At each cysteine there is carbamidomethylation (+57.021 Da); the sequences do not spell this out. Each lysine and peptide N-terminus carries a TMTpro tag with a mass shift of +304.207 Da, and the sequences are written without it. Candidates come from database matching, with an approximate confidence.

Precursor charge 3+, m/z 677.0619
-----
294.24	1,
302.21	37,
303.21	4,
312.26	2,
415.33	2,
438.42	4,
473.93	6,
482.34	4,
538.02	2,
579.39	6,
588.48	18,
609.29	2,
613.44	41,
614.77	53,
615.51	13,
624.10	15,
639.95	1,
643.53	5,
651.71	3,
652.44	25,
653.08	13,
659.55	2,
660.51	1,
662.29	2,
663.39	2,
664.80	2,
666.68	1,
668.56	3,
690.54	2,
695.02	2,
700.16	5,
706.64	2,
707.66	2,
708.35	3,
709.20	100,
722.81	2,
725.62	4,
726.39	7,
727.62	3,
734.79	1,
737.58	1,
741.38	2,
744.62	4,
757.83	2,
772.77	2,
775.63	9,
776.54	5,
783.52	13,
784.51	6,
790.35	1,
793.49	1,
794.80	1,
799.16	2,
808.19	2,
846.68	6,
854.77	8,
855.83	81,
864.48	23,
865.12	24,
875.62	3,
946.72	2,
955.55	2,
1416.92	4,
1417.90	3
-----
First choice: IASSIVAQTAGIPTLPW (99%)
Modifications: only the fixed ones
Monoisotopic mass: 2028.1580 Da
Precursor mass error: +2.9 ppm
Explained intensity: 75%
Bonds covered: 10 of 16
Protein: Acetyl-CoA carboxylase 1 (ACACA, Q13085)
Position in protein: 244-260
Species: Homo sapiens
Neutral mass: 2028.164 Da
Residues the ladder does not order: I1-S4, I5-V6, P13-T14, P16-W17
Peaks accounted for:
y2	302.21
y3	415.33
b8(2+)	538.02
b9-H2O(2+)	579.39
b9(2+)	588.48
y5	613.44
b10-H2O(2+)	614.77
b10(2+)	624.10
b11-H2O(2+)	643.53
b11(2+)	652.44
b4	663.39
b12-H2O(2+)	700.16
b12(2+)	709.20
y6	726.39
y7	783.52
y7+i	784.51
b14(2+)	808.19
b15-H2O(2+)	855.83
b15(2+)	864.48
b6	875.62
b7	946.72
y9	955.55
b12	1416.92
b12+i	1417.90

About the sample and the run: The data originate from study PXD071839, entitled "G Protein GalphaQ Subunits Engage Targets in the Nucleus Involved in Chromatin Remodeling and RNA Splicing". The biological material was derived from Homo sapiens. Conditions of this sample: strain: HEK293A; material: cells; extract: streptavidin pulldown of biotinylated proteins; multiplexed conditions: Galphaq(Q209L)-TurboID, Galphaq(wild type)-TurboID, TurboID-CaaX control. Cleaved with trypsin. Note that the data were acquired on Orbitrap Fusion with CID fragmentation. The fragment scans are low resolution (about ±0.5 m/z).